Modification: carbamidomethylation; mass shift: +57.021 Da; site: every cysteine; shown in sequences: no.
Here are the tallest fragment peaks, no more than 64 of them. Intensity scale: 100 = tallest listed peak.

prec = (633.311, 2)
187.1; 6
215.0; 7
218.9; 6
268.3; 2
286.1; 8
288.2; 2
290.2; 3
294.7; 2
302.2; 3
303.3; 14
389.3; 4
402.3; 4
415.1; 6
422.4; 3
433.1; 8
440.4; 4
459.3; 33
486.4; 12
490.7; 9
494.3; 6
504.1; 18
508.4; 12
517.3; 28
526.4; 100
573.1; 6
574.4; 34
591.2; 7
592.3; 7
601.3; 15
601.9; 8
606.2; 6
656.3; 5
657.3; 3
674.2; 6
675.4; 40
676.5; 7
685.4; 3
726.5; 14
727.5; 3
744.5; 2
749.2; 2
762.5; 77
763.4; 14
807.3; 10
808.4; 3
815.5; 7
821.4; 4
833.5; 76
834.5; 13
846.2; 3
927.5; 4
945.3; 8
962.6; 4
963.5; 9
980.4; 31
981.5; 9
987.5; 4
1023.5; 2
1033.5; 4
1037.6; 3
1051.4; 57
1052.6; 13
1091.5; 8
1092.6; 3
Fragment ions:
303.3,y2
402.3,y3
459.3,y4
574.4,y5
675.4,y6
762.5,y7
833.5,y8
980.4,y9
490.7,y9++
1051.4,y10
526.4,y10++
215.0,b2
433.1,b4
504.1,b5
591.2,b6
807.3,b8
963.5,b10
1091.5,b11
744.5,y7-H2O
815.5,y8-H2O
962.6,y9-H2O
1033.5,y10-H2O
517.3,y10-H2O++
268.3,b3-H2O
486.4,b5-H2O
187.1,a2
676.5,y6 M+1
763.4,y7 M+1
808.4,b8 M+1
834.5,y8 M+1
981.5,y9 M+1
1052.6,y10 M+1
1092.6,b11 M+1
Matches:
1. TIAM[Oxidation]ASTDGVQR: 0.99
PTMs: oxidation on M4
Intensity explained: 80%
Bond coverage: 10 of 11
From protein: ATP synthase subunit beta (atpD, P37809)
Location: 61-72
Species: Bacillus subtilis
Observed mass: 1264.607 Da

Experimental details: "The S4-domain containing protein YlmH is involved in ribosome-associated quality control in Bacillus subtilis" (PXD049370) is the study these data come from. Sample species: Bacillus subtilis subsp. subtilis str. 168. Experimental condition: strain: 168; material: cells; medium: LB; extract: anti-FLAG affinity pull-down, in-gel tryptic digest. Digestion was done with trypsin. The instrument in this experiment was Q Exactive Plus. MS2 resolution: low (0.5 m/z tolerance).